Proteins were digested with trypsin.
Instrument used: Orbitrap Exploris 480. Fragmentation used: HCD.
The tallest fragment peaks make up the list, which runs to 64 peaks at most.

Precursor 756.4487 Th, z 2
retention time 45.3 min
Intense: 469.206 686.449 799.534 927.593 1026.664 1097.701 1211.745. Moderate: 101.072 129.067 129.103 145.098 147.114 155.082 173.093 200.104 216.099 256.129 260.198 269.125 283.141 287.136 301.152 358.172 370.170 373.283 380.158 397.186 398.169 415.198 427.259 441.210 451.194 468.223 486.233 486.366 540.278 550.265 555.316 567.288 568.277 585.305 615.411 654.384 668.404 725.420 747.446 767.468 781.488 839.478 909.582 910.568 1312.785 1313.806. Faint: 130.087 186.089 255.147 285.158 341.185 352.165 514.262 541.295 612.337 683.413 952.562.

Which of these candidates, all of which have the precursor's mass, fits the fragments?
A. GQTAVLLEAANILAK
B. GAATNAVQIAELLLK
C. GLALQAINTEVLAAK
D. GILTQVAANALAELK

B, peptide GAATNAVQIAELLLK. Tally of matched b and y ions: 5 for A, 18 for B, 1 for C and 3 for D.

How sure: 0.99
Ions assigned: y1 147.11, y2 260.20, y3 373.28, y4 486.37, y5 615.41, y6 686.45, y7 799.53, y8 927.59, y9 1026.66, y10 1097.70, y11 1211.75, y12 1312.79, b2 129.07, b3 200.10, b4 301.15, b5 415.20, b6 486.23, b7 585.31, y1-18 129.10, y1-17 130.09, y8-18 909.58, y8-17 910.57, y13-18^2 683.41, b4-18 283.14, b5-18 397.19, b5-17 398.17, b6-18 468.22, b6-17 469.21, b7-18 567.29, b7-17 568.28, a2 101.07, parent-18^2 747.45, internal AT-28 145.10, internal AT-18 155.08, internal AT 173.09, internal NA 186.09, internal TN 216.10, internal ATN-18 269.13, internal NAV 285.16, internal ATN 287.14, internal AATN 358.17, internal IAEL 427.26